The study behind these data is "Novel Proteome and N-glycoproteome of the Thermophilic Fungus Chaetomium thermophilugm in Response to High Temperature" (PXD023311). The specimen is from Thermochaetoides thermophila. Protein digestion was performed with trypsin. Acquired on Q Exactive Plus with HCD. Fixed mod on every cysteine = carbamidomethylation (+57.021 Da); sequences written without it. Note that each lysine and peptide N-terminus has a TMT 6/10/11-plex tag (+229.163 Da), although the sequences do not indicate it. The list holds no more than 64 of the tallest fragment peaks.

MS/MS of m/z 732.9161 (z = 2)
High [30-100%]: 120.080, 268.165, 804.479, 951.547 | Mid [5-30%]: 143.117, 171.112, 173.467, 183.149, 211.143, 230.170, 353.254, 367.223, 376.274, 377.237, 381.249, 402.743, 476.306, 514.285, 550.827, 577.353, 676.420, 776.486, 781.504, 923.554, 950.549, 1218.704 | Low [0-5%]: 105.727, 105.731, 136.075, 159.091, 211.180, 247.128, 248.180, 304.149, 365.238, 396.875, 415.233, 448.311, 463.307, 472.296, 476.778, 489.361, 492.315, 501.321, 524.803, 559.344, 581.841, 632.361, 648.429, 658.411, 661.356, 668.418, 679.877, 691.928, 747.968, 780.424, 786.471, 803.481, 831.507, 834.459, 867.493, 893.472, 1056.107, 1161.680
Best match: FVTVGAFPIGID
Posterior probability: 99%
Elemental formula: C68[13C]4H110N13[15N]O18
Mass error: -3.5 ppm
Bonds covered: 8 of 11
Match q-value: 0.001
Source protein: Trehalose-6-phosphate synthase (CTHT_0019220, G0S308)
Specificity: one end was not made by the enzyme
Residues whose order the peaks leave open: G5-A6, P8-I9, I11-D12
Fragment annotation:
imm F 120.08
int. IG-CO 143.12
int. IG 171.11
int. PI-CO 183.15
int. PI 211.14
cleaved tag 230.17
y2 247.13
int. PIG 268.17
y3 304.15
b1 377.24
int. PIGI 381.25
int. FPIG 415.23
a2 448.31
b2 476.31
y5 514.29
b3-H2O 559.34
b3 577.35
a4 648.43
b4-H2O 658.41
y6 661.36
b4 676.42
a6 776.49
b6-H2O 786.47
b6 804.48
a7 923.55
b7 951.55
b9 1161.68
b10 1218.70